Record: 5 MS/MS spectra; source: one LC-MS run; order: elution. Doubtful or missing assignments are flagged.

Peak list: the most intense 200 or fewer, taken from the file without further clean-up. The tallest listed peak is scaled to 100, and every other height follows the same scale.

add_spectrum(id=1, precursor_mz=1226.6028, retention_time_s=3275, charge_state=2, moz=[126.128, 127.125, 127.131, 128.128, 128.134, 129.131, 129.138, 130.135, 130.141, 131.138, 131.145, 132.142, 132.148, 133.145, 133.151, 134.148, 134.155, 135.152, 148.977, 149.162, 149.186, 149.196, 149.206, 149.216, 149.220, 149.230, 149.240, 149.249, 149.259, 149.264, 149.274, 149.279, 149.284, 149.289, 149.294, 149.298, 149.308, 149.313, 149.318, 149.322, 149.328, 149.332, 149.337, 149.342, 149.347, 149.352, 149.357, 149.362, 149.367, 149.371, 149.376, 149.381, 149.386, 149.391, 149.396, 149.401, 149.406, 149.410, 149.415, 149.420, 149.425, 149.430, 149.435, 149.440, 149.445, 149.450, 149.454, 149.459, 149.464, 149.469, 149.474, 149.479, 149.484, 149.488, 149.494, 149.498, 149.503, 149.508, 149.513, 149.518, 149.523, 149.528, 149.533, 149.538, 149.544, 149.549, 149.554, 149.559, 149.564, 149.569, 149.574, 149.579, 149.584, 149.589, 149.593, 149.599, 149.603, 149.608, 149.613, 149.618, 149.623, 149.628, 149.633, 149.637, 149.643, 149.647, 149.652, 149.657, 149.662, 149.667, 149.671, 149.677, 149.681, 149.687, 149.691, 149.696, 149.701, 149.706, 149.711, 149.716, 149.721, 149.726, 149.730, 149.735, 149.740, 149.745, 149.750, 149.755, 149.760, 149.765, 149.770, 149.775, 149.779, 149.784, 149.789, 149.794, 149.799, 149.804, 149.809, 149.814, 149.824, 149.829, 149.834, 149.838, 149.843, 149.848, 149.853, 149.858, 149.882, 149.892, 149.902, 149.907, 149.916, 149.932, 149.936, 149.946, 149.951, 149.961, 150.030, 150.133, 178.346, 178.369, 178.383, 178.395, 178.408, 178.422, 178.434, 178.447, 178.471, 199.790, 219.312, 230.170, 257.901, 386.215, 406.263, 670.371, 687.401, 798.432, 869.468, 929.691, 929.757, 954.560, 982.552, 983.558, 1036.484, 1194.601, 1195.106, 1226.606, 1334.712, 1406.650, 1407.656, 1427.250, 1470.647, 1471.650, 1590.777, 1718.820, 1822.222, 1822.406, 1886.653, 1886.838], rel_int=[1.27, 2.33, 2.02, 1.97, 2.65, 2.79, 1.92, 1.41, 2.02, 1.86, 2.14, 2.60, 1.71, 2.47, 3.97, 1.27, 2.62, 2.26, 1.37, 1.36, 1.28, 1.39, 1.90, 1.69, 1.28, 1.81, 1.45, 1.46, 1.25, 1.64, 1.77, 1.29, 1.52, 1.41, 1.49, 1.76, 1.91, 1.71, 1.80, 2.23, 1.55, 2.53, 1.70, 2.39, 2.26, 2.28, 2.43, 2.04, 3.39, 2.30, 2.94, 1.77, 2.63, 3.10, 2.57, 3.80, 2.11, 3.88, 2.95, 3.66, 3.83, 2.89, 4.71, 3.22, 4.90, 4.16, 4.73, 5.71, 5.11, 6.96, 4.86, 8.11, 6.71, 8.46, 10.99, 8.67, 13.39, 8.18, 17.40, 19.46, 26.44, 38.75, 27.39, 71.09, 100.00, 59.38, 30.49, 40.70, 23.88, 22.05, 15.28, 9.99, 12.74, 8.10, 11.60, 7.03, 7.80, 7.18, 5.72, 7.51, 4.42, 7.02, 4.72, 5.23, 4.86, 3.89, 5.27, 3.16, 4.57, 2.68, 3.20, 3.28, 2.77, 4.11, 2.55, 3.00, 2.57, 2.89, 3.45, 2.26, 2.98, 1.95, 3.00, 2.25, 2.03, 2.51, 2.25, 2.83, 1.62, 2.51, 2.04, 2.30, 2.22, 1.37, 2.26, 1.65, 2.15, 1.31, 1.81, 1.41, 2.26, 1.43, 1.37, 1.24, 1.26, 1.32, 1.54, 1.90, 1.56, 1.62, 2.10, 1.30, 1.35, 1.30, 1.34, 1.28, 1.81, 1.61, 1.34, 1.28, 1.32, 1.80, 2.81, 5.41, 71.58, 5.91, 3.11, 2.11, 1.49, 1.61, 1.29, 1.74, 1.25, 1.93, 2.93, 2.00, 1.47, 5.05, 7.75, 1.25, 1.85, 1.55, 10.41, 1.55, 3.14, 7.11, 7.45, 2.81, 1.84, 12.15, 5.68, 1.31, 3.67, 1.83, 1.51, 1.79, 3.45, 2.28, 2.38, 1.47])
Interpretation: (tmtpro)-TTYQALPC(cam)LPSM(ox)YGYPNR
ID confidence: about even
Next best: none in contention
Peak labels:
- reporter ion, 126.128
- reporter ion, 127.125
- reporter ion, 127.131
- reporter ion, 128.128
- reporter ion, 128.134
- reporter ion, 129.131
- reporter ion, 129.138
- reporter ion, 130.135
- reporter ion, 130.141
- reporter ion, 131.138
- reporter ion, 131.145
- reporter ion, 132.142
- reporter ion, 132.148
- reporter ion, 133.145
- reporter ion, 133.151
- reporter ion, 134.148
- reporter ion, 134.155
- reporter ion, 135.152
- y(3), 386.215
- b(1), 406.263
- b(3), 670.371
- b(4), 798.432
- b(5), 869.468
- a(6), 954.560
- b(6), 982.552
- b(6) M+1, 983.558
- y(9)-CH4SO, 1036.484
- parent-CH4SO++, 1194.601
- parent-CH4SO++ M+1, 1195.106
- parent++, 1226.606
- b(9)-H2O, 1334.712
- y(12)-CH4SO, 1406.650
- y(12)-CH4SO M+1, 1407.656
- y(12), 1470.647
- y(12) M+1, 1471.650
- y(14)-CH4SO, 1590.777
- y(15)-CH4SO, 1718.820

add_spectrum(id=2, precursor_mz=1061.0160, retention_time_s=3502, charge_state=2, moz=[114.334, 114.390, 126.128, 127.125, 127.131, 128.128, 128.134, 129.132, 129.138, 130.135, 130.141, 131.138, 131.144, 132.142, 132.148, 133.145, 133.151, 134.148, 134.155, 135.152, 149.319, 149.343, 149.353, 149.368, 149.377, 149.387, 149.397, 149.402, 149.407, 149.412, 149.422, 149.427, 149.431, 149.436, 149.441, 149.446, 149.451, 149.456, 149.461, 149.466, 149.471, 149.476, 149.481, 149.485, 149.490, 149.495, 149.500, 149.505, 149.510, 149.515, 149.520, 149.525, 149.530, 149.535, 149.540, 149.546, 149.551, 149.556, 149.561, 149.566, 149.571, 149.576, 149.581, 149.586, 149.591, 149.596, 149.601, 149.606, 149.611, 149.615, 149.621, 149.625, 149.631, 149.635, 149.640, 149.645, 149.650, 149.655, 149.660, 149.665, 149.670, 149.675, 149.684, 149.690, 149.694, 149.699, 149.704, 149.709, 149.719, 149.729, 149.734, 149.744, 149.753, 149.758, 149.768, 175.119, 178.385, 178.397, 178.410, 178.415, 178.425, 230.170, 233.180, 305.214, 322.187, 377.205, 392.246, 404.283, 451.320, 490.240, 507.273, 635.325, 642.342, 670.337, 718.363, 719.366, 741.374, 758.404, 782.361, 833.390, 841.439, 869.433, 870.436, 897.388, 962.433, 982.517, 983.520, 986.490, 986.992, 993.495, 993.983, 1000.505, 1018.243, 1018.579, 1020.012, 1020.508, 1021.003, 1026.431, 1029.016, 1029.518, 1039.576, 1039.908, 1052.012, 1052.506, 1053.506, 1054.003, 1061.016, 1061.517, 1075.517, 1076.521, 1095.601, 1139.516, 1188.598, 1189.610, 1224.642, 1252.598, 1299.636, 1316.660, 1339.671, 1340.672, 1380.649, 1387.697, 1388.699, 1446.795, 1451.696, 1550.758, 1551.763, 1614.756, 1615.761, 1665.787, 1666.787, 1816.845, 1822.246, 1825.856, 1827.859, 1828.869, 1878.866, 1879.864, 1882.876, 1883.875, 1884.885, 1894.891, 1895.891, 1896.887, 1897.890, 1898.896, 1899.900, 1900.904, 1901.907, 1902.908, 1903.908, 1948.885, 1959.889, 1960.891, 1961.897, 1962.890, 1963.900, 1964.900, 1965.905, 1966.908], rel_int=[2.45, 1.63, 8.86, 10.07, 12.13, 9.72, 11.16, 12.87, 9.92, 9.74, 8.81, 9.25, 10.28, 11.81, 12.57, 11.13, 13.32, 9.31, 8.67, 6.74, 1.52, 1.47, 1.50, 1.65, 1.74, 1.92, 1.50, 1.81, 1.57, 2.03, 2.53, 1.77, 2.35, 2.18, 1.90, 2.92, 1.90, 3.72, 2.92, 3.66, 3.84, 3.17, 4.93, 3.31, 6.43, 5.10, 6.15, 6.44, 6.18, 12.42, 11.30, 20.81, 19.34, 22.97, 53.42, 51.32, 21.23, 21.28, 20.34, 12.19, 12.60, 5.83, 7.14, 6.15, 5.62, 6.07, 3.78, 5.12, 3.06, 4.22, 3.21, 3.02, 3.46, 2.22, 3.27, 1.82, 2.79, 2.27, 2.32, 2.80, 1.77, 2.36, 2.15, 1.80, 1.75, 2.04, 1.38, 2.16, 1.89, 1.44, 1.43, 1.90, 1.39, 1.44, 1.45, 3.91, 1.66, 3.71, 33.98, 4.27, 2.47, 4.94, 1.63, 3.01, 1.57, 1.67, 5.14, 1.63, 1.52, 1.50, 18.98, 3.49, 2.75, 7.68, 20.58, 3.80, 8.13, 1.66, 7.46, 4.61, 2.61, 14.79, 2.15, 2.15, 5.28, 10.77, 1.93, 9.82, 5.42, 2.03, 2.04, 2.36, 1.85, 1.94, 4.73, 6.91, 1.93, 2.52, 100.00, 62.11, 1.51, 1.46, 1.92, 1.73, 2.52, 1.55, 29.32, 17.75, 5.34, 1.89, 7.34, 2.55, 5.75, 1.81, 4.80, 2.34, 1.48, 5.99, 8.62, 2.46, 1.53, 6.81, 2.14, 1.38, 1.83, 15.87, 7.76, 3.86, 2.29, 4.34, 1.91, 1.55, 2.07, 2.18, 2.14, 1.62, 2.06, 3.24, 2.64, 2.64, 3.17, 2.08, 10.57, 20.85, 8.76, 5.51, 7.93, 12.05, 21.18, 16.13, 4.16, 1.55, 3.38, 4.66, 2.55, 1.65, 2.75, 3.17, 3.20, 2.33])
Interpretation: (tmtpro)-SDYAQLLEDM(ox)QNAFR
ID confidence: highly likely
Next best: none in contention
Formula: C85[13C]7H142N22[15N]2O31S | Error: +0.3 ppm | Backbone bonds with an ion: 13 of 14 | Protein match: V-type proton ATPase catalytic subunit A (ATP6V1A, P38606) | Location: 599-613 | Species: Homo sapiens
Peak labels:
- reporter ion, 126.128
- reporter ion, 127.125
- reporter ion, 127.131
- reporter ion, 128.128
- reporter ion, 128.134
- reporter ion, 129.132
- reporter ion, 129.138
- reporter ion, 130.135
- reporter ion, 130.141
- reporter ion, 131.138
- reporter ion, 131.144
- reporter ion, 132.142
- reporter ion, 132.148
- reporter ion, 133.145
- reporter ion, 133.151
- reporter ion, 134.148
- reporter ion, 134.155
- reporter ion, 135.152
- y(1), 175.119
- intact tag, 305.214
- y(2), 322.187
- b(1), 392.246
- y(4)-NH3, 490.240
- b(2), 507.273
- y(5), 635.325
- a(3), 642.342
- b(3), 670.337
- y(6)-CH4SO, 718.363
- y(6)-CH4SO M+1, 719.366
- b(4), 741.374
- y(6), 782.361
- y(7)-CH4SO, 833.390
- a(5), 841.439
- b(5), 869.433
- b(5) M+1, 870.436
- y(7), 897.388
- y(8)-CH4SO, 962.433
- b(6), 982.517
- b(6) M+1, 983.520
- y(8), 1026.431
- parent-CH4SO++, 1029.016
- parent-CH4SO++ M+1, 1029.518
- parent-H2O++, 1052.012
- parent-H2O++ M+1, 1052.506
- parent++, 1061.016
- parent++ M+1, 1061.517
- y(9)-CH4SO, 1075.517
- y(9)-CH4SO M+1, 1076.521
- b(7), 1095.601
- y(9), 1139.516
- y(10)-CH4SO, 1188.598
- y(10)-CH4SO M+1, 1189.610
- b(8), 1224.642
- y(10), 1252.598
- y(11)-CH4SO, 1316.660
- b(9), 1339.671
- b(9) M+1, 1340.672
- y(11), 1380.649
- y(12)-CH4SO, 1387.697
- y(12)-CH4SO M+1, 1388.699
- y(12), 1451.696
- y(13)-CH4SO, 1550.758
- y(13)-CH4SO M+1, 1551.763
- b(11), 1614.756
- b(11) M+1, 1615.761
- y(14)-CH4SO, 1665.787
- y(14)-CH4SO M+1, 1666.787

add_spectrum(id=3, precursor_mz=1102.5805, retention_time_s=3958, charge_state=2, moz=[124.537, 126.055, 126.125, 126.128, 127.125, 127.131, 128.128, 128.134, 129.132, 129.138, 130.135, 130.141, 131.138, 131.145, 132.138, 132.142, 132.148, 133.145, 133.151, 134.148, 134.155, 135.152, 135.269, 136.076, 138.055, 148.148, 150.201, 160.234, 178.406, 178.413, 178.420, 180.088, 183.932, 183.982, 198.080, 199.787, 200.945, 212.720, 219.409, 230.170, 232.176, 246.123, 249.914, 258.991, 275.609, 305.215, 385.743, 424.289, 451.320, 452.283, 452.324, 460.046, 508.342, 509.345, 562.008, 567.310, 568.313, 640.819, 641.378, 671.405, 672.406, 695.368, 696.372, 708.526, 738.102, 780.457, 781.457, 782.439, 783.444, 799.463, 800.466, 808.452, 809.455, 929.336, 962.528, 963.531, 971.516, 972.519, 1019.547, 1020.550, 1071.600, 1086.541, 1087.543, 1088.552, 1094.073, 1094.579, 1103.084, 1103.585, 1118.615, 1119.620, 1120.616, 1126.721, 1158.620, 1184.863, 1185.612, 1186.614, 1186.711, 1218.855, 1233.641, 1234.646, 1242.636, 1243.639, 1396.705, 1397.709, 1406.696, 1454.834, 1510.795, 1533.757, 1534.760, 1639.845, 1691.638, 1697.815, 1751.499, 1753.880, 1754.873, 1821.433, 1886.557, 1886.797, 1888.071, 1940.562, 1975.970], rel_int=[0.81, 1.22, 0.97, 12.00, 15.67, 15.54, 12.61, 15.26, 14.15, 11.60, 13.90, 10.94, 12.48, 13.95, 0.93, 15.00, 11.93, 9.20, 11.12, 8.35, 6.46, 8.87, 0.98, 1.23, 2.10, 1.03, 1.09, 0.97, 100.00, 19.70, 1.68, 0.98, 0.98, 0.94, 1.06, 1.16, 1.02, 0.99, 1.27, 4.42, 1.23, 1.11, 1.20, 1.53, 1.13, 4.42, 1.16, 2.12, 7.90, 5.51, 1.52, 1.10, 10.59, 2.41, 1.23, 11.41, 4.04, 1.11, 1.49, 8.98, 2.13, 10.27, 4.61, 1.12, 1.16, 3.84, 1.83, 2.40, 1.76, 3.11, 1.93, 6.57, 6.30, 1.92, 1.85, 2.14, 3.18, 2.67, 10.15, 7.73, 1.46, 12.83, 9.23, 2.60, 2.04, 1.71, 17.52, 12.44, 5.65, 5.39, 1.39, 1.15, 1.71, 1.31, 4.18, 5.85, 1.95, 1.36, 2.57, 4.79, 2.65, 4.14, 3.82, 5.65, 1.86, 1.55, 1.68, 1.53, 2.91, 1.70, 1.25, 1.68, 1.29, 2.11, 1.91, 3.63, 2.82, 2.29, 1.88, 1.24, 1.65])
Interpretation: (tmtpro)-FDQIYDVGYQYGK(tmtpro)
ID confidence: almost certain
Next best: none in contention
Formula: C91[13C]14H152N18[15N]4O29 | Error: +0.8 ppm | Backbone bonds with an ion: 12 of 12 | Protein match: Patatin-like phospholipase domain-containing protein 6 (PNPLA6, Q8IY17) | Location: 1239-1251 | Species: Homo sapiens
Peak labels:
- reporter ion, 126.125
- reporter ion, 126.128
- reporter ion, 127.125
- reporter ion, 127.131
- reporter ion, 128.128
- reporter ion, 128.134
- reporter ion, 129.132
- reporter ion, 129.138
- reporter ion, 130.135
- reporter ion, 130.141
- reporter ion, 131.138
- reporter ion, 131.145
- reporter ion, 132.138
- reporter ion, 132.142
- reporter ion, 132.148
- reporter ion, 133.145
- reporter ion, 133.151
- reporter ion, 134.148
- reporter ion, 134.155
- reporter ion, 135.152
- immonium Y, 136.076
- intact tag, 305.215
- a(1), 424.289
- y(1), 451.320
- b(1), 452.283
- y(1) M+1, 452.324
- y(2), 508.342
- y(2) M+1, 509.345
- b(2), 567.310
- b(2) M+1, 568.313
- y(3), 671.405
- y(3) M+1, 672.406
- b(3), 695.368
- b(3) M+1, 696.372
- a(4), 780.457
- y(4)-H2O, 781.457
- y(4)-NH3, 782.439
- y(4)-NH3 M+1, 783.444
- y(4), 799.463
- y(4) M+1, 800.466
- b(4), 808.452
- b(4) M+1, 809.455
- y(5), 962.528
- y(5) M+1, 963.531
- b(5), 971.516
- b(5) M+1, 972.519
- y(6), 1019.547
- y(6) M+1, 1020.550
- b(6), 1086.541
- b(6) M+1, 1087.543
- b(6) M+2, 1088.552
- parent-NH3++, 1094.073
- parent-NH3++ M+1, 1094.579
- y(7), 1118.615
- y(7) M+1, 1119.620
- y(7) M+2, 1120.616
- b(7), 1185.612
- b(7) M+1, 1186.614
- y(8), 1233.641
- b(8), 1242.636
- y(9), 1396.705
- y(9) M+1, 1397.709
- b(10), 1533.757

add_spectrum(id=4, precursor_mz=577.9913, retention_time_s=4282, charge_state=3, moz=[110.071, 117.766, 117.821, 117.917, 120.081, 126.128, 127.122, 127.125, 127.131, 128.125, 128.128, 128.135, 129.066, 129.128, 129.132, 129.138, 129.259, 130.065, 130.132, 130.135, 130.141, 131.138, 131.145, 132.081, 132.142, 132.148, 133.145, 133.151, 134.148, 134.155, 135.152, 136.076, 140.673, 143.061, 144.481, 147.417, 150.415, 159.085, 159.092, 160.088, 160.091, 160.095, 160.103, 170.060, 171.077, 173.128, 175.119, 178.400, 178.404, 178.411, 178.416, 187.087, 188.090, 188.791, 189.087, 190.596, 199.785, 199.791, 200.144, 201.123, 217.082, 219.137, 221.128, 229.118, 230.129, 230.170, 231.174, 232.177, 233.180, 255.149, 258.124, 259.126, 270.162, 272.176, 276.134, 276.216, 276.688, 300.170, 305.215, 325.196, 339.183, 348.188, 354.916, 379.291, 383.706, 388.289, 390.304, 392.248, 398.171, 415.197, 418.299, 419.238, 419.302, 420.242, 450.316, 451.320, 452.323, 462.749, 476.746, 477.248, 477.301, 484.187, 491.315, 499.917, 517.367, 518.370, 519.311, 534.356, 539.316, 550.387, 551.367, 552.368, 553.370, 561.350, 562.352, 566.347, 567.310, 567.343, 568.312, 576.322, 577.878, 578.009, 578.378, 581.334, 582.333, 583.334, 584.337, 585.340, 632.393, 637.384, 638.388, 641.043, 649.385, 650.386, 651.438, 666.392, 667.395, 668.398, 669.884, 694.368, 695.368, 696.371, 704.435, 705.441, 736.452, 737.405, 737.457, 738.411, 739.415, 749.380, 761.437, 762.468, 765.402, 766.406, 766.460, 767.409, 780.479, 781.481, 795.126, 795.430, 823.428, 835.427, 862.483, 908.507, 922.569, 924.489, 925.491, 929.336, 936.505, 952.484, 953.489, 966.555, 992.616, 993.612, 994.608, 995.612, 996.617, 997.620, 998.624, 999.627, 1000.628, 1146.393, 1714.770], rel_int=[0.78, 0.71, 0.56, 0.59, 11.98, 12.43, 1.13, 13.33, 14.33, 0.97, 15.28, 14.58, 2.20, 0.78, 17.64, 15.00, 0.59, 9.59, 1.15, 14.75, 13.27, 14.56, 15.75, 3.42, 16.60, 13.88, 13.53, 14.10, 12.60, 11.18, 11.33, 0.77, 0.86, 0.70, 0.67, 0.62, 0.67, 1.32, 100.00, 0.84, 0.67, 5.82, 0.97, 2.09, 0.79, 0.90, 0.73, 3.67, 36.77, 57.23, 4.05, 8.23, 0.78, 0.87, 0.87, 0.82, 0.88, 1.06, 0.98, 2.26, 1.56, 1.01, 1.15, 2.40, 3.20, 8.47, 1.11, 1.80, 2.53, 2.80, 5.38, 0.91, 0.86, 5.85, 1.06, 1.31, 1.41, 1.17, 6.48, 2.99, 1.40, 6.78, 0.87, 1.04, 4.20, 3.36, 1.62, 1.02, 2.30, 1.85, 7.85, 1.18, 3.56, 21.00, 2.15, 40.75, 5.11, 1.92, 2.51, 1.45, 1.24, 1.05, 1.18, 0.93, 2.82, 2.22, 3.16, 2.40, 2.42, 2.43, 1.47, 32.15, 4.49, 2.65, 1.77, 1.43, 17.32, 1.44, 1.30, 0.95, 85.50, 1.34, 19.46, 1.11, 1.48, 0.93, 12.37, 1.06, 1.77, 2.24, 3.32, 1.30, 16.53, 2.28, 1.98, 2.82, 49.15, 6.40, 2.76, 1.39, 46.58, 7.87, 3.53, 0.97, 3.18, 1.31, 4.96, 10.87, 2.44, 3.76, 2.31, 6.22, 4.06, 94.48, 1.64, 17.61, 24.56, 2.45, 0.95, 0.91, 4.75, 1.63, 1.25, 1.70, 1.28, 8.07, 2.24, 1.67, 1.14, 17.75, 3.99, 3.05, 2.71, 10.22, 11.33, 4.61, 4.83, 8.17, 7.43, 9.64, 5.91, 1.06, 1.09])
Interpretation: (tmtpro)-DFQAWLDTK(tmtpro)
ID confidence: almost certain
Next best: none in contention
Formula: C68[13C]14H124N14[15N]4O22 | Error: +1.8 ppm | Backbone bonds with an ion: 8 of 8 | Protein match: Dystonin (DST, Q03001) | Location: 4857-4865 | Species: Homo sapiens
Peak labels:
- immonium F, 120.081
- reporter ion, 126.128
- reporter ion, 127.122
- reporter ion, 127.125
- reporter ion, 127.131
- reporter ion, 128.125
- reporter ion, 128.128
- reporter ion, 128.135
- reporter ion, 129.128
- reporter ion, 129.132
- reporter ion, 129.138
- reporter ion, 130.132
- reporter ion, 130.135
- reporter ion, 130.141
- reporter ion, 131.138
- reporter ion, 131.145
- reporter ion, 132.142
- reporter ion, 132.148
- reporter ion, 133.145
- reporter ion, 133.151
- reporter ion, 134.148
- reporter ion, 134.155
- reporter ion, 135.152
- immonium W, 159.092
- immonium W M+1, 160.095
- int DT-CO, 189.087
- int LD-CO, 201.123
- int DT, 217.082
- int LD, 229.118
- int AW-CO, 230.129
- int AW, 258.124
- int AW M+1, 259.126
- int WL-CO, 272.176
- int FQ, 276.134
- y(2)++, 276.688
- int WL, 300.170
- intact tag, 305.215
- y(3)-H2O++, 325.196
- a(1), 392.248
- int WLD, 415.197
- b(1), 420.242
- y(1), 451.320
- y(1) M+1, 452.323
- y(2)-H2O, 534.356
- a(2), 539.316
- y(2), 552.368
- y(2) M+1, 553.370
- b(2), 567.310
- b(2) M+1, 568.312
- y(3)-H2O, 649.385
- y(3)-H2O M+1, 650.386
- y(3), 667.395
- y(3) M+1, 668.398
- b(3), 695.368
- b(3) M+1, 696.371
- a(4), 738.411
- a(4) M+1, 739.415
- b(4)-NH3, 749.380
- y(4)-H2O, 762.468
- b(4), 766.406
- b(4) M+1, 767.409
- y(4), 780.479
- y(4) M+1, 781.481
- a(5), 924.489
- a(5) M+1, 925.491
- b(5), 952.484
- b(5) M+1, 953.489
- y(5), 966.555

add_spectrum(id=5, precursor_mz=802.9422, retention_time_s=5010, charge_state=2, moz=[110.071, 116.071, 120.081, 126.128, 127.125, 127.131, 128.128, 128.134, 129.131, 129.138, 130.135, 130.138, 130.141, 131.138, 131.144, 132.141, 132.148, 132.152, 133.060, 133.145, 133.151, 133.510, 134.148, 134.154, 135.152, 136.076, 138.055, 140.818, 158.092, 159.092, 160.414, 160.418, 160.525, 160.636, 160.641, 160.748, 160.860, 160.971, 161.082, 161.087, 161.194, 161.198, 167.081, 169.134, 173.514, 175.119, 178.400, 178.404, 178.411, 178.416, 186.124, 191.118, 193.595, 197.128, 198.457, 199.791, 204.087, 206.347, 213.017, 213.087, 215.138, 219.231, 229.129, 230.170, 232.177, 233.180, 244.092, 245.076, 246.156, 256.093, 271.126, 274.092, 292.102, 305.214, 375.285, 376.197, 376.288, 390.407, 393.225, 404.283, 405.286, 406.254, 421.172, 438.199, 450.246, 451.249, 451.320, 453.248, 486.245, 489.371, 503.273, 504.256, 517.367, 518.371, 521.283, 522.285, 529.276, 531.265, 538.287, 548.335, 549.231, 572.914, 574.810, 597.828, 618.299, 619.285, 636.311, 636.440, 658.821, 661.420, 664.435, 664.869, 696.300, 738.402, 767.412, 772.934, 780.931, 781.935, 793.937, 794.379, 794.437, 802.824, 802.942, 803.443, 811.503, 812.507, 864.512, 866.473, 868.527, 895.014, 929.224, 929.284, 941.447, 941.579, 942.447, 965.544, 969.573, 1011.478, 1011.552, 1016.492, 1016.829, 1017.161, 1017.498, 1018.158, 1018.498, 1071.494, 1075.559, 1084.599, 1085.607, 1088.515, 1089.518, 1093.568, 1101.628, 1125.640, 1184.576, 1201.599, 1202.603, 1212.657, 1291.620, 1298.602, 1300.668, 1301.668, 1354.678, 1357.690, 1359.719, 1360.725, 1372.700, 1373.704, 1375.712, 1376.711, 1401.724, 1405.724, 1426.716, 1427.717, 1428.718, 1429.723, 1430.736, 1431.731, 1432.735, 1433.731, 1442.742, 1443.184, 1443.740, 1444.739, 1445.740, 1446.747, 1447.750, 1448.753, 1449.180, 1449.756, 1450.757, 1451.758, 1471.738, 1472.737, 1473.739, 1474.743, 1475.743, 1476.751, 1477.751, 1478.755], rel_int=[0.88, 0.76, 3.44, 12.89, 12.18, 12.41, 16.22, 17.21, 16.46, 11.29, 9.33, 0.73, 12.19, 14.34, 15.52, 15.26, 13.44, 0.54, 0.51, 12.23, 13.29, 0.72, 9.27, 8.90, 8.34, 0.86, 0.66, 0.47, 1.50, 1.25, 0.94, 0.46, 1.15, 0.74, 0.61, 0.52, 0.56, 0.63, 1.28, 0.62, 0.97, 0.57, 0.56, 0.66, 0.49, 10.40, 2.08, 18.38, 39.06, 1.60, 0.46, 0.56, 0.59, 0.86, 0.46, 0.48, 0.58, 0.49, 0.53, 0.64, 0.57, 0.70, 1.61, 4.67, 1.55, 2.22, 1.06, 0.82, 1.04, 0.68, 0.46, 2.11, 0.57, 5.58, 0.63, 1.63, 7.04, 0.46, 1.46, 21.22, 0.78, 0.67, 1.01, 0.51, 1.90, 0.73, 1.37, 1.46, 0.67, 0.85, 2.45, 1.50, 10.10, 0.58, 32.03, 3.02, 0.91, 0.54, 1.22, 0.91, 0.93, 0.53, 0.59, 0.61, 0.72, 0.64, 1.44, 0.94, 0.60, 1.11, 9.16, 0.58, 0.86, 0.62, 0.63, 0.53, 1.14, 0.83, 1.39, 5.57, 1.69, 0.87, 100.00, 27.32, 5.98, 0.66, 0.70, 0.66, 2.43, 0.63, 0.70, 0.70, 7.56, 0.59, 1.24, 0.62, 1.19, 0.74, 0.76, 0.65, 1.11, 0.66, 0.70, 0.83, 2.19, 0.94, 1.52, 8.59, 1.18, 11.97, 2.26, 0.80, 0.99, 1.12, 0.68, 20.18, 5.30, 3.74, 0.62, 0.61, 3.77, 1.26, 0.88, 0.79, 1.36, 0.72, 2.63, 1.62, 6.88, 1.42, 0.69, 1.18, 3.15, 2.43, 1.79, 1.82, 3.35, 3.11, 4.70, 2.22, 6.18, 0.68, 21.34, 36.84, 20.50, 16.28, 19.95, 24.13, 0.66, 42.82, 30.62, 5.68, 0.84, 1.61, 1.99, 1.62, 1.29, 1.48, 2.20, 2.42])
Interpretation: (tmtpro)-VLFFGTDQFAR
ID confidence: almost certain
Next best: none in contention
Formula: C70[13C]7H114N16[15N]2O19 | Error: +1.0 ppm | Backbone bonds with an ion: 10 of 10 | Protein match: Methionyl-tRNA formyltransferase, mitochondrial (MTFMT, Q96DP5) | Location: 50-60 | Species: Homo sapiens
Peak labels:
- immonium F, 120.081
- reporter ion, 126.128
- reporter ion, 127.125
- reporter ion, 127.131
- reporter ion, 128.128
- reporter ion, 128.134
- reporter ion, 129.131
- reporter ion, 129.138
- reporter ion, 130.135
- reporter ion, 130.138
- reporter ion, 130.141
- reporter ion, 131.138
- reporter ion, 131.144
- reporter ion, 132.141
- reporter ion, 132.148
- reporter ion, 132.152
- reporter ion, 133.145
- reporter ion, 133.151
- reporter ion, 134.148
- reporter ion, 134.154
- reporter ion, 135.152
- y(1)-NH3, 158.092
- y(1), 175.119
- y(2)-NH3, 229.129
- y(2), 246.156
- intact tag, 305.214
- y(3)-NH3, 376.197
- a(1), 376.288
- y(3), 393.225
- b(1), 404.283
- b(1) M+1, 405.286
- int FGTD, 421.172
- a(2), 489.371
- y(4)-H2O, 503.273
- y(4)-NH3, 504.256
- b(2), 517.367
- b(2) M+1, 518.371
- y(4), 521.283
- y(4) M+1, 522.285
- y(5)-H2O, 618.299
- y(5)-NH3, 619.285
- y(5), 636.311
- a(3), 636.440
- b(3), 664.435
- parent-H2O++, 793.937
- y(7), 794.379
- parent-H2O++ M+1, 794.437
- parent++, 802.942
- parent++ M+1, 803.443
- b(4), 811.503
- b(4) M+1, 812.507
- b(5), 868.527
- y(8), 941.447
- a(6), 941.579
- y(8) M+1, 942.447
- b(6), 969.573
- y(9)-NH3, 1071.494
- b(7), 1084.599
- b(7) M+1, 1085.607
- y(9), 1088.515
- y(9) M+1, 1089.518
- y(10)-NH3, 1184.576
- y(10), 1201.599
- y(10) M+1, 1202.603
- b(8), 1212.657
- b(9), 1359.719
- b(9) M+1, 1360.725

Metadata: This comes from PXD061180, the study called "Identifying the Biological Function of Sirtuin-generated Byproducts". The sample originates from Homo sapiens. Sample conditions: strain: HCT116; material: cell lysate; extract: soluble fraction after 48-58 °C heat gradient; multiplexed treatments: water control, O-acetyl-ADP-ribose, ADP-ribose, nicotinamide, NAD, AMP (1 mM each). The peptides come from proteins digested with trypsin. These are HCD spectra acquired on Orbitrap Fusion Lumos.